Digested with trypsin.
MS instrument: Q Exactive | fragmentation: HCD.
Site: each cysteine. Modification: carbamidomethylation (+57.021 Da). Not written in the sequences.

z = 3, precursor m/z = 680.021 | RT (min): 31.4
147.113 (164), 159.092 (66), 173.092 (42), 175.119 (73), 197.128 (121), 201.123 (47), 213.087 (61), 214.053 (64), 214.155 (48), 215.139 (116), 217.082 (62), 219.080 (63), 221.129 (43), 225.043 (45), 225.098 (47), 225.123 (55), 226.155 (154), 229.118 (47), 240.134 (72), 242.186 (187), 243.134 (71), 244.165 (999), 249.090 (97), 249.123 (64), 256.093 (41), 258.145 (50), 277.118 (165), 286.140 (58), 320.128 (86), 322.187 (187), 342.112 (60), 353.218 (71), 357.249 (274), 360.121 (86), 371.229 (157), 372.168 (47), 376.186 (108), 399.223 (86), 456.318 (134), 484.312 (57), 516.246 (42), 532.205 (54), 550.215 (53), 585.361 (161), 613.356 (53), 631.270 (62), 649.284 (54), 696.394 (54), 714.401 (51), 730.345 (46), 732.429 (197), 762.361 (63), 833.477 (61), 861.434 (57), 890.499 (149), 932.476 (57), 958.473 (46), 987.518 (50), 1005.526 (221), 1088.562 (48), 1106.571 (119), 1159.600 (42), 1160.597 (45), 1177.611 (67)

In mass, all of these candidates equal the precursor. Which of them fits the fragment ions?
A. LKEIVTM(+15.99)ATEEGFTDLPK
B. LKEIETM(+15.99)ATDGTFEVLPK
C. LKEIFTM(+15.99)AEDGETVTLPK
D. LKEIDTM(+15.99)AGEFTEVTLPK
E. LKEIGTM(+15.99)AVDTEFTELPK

The peptide is LKEIETM(+15.99)ATDGTFEVLPK (B). Series b and y, matched ions: 6 for A, 18 for B, 9 for C, 6 for D and 6 for E.

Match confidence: 99%
Labelled peaks: 147.113 [y1], 173.092 [int. AT], 201.123 [int. EV-CO], 215.139 [int. EI-CO], 217.082 [int. TD], 219.080 [int. M(+15.99)A], 221.129 [int. TF-CO], 225.123 [int. EI-H2O], 226.155 [y2-H2O], 229.118 [int. EV], 240.134 [int. KE-H2O], 242.186 [b2], 243.134 [int. EI], 244.165 [y2], 249.090 [int. TM(+15.99)], 249.123 [int. TF], 258.145 [int. KE], 277.118 [int. FE], 320.128 [int. TM(+15.99)A], 353.218 [b3-H2O], 357.249 [y3], 371.229 [b3], 376.186 [int. FEV], 456.318 [y4], 484.312 [b4], 585.361 [y5], 613.356 [b5], 696.394 [b6-H2O], 714.401 [b6], 732.429 [y6], 833.477 [y7], 861.434 [b7], 890.499 [y8], 932.476 [b8], 987.518 [y9-H2O], 1005.526 [y9], 1088.562 [y10-H2O], 1106.571 [y10], 1159.600 [y11-H2O], 1160.597 [y11-H2O iso1], 1177.611 [y11]